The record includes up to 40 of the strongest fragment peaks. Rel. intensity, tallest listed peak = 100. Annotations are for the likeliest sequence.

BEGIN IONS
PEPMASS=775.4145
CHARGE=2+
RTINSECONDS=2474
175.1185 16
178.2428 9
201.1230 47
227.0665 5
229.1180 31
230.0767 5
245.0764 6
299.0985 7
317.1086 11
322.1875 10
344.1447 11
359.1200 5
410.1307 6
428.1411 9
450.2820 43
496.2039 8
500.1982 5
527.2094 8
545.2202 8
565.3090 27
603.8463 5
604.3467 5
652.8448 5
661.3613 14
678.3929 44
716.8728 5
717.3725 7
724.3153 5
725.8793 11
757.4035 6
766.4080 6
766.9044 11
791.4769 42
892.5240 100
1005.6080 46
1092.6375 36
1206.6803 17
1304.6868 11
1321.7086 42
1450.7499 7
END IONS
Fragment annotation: 175.1185 -> y1+ | 322.1875 -> y2+ | 450.2820 -> y3+ | 565.3090 -> y4+ | 678.3929 -> y5+ | 791.4769 -> y6+ | 892.5240 -> y7+ | 1005.6080 -> y8+ | 1092.6375 -> y9+ | 1206.6803 -> y10+ | 603.8463 -> y10++ | 1321.7086 -> y11+ | 661.3613 -> y11++ | 1450.7499 -> y12+ | 725.8793 -> y12++ | 229.1180 -> b2+ | 344.1447 -> b3+ | 545.2202 -> b5+ | 1304.6868 -> y11-NH3+ | 652.8448 -> y11-NH3++ | 716.8728 -> y12-H2O++ | 717.3725 -> y12-NH3++ | 527.2094 -> b5-H2O+ | 201.1230 -> a2+ | 766.4080 -> prec-H2O++ | 766.9044 -> prec-NH3++ | 227.0665 -> ED-H2O internal | 230.0767 -> DN internal | 245.0764 -> ED internal | 299.0985 -> DNS-H2O internal | 317.1086 -> DNS internal | 359.1200 -> EDN internal | 604.3467 -> y10++ M+1
Call: VEDNSLTILDKFR (0.99)
Mods: none; Error: -0.2 ppm; Intensity explained: 93%; Backbone bonds with an ion: 12 of 12; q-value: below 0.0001; Stretches of unproven order: none

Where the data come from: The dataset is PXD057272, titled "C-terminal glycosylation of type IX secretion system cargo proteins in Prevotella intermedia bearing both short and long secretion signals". The sample derives from Prevotella intermedia ATCC 25611 = DSM 20706. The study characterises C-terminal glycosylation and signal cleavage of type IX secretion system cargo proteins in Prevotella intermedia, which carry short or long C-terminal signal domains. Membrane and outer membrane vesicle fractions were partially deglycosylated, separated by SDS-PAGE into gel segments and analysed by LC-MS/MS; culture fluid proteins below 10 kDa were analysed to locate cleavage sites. Experimental condition: strain: ATCC 25611; medium: brain-heart infusion and tryptic soy broth with hemin, vitamin K and cysteine; time: 24 h growth. Digestion: trypsin. The spectra were recorded on Orbitrap Fusion Lumos.